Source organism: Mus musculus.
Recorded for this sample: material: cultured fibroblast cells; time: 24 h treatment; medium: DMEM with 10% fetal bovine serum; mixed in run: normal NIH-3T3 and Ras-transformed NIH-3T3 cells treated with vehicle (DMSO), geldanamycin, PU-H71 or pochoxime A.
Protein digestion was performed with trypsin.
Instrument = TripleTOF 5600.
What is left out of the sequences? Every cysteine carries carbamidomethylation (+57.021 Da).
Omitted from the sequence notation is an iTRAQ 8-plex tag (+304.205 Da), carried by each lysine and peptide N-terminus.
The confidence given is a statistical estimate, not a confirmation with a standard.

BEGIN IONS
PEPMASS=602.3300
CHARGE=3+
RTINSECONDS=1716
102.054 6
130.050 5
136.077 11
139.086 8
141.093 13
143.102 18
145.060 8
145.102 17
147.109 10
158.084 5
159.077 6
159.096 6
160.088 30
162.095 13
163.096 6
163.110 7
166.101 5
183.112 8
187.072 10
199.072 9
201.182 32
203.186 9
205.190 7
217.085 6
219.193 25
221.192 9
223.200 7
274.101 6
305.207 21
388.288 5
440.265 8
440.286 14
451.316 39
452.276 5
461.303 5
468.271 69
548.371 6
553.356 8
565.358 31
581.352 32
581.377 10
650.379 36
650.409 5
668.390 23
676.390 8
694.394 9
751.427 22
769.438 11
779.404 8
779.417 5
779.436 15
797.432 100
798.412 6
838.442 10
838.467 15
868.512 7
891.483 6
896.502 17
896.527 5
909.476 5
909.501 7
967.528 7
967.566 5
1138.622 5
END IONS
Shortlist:
  YLSEVASGENK | 99%
Theoretical neutral mass: 1803.9828 Da | Mass error: -8.1 ppm | Matched intensity: 57% | Bond coverage: 10 of 10 | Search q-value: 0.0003 | Measured neutral mass: 1803.968 Da
Labelled peaks: 102.054 = imm(E); 136.077 = imm(Y); 145.060 = internal SG; 159.077 = internal AS; 187.072 = internal GE; 274.101 = internal SGE; 440.286 = a1; 451.316 = y1; 468.271 = b1; 553.356 = a2; 565.358 = y2; 581.352 = b2; 650.379 = b3-H2O; 668.390 = b3; 676.390 = y3-H2O; 694.394 = y3; 751.427 = y4; 769.438 = a4; 779.417 = b4-H2O; 797.432 = b4; 838.467 = y5; 891.483 = y6-H2O; 896.502 = b5; 909.501 = y6; 967.528 = b6